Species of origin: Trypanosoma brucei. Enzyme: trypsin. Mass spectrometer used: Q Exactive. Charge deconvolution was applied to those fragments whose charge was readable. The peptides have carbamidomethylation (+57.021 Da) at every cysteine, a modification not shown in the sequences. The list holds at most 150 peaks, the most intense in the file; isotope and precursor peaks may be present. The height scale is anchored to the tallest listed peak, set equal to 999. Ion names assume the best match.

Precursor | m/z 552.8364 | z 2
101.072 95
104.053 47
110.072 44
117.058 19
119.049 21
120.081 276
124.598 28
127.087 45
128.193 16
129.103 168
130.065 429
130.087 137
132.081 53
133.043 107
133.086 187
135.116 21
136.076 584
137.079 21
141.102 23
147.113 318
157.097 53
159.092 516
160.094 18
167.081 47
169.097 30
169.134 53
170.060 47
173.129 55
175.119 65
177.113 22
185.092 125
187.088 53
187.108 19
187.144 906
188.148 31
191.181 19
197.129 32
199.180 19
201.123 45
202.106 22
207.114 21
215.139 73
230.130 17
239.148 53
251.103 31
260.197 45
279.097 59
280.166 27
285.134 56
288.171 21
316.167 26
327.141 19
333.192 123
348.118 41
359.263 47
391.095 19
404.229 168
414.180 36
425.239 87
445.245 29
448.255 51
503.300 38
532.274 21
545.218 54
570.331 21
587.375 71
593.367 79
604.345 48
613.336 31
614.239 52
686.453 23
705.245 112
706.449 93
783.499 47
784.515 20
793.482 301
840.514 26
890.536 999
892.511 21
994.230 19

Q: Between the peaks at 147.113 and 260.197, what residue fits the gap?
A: It works out to 113.084, which fits leucine or isoleucine (L/I) (residue mass 113.084).

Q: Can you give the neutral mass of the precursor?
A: 1103.658 Da, obtained as 2 × (m/z − 1.00728).

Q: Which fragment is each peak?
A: y1 +K (147.113), y2 +L (260.197), y3 +V (359.263), y5 +FS (593.367), y6 +L (706.449), y7 +S (793.482), y8 +P (890.536), b2 +TI (215.139), y1-H2O (129.103), y1-NH3 (130.087), b2-H2O (197.129), a2 (187.144), int. PS-CO (157.097), int. PS-H2O (167.081), int. SV-H2O (169.097), int. SL-CO (173.129), int. PS (185.092), int. SV (187.108), int. SL (201.123), int. PSLF (445.245), int. PSLFS (532.274), imm. F (120.081), a2 isotope (188.148)

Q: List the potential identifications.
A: TIPSLFSVLK [99%]

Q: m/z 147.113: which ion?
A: m/z 147.113 is due to y1, that is, the last residue (K), charge 1+.

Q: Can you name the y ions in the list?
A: y1, y2, y3, y5, y6, y7 and y8.

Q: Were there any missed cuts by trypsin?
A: None were missed.

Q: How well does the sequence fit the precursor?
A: The theoretical value, m/z 552.8368, yields a relative error of -0.7 ppm.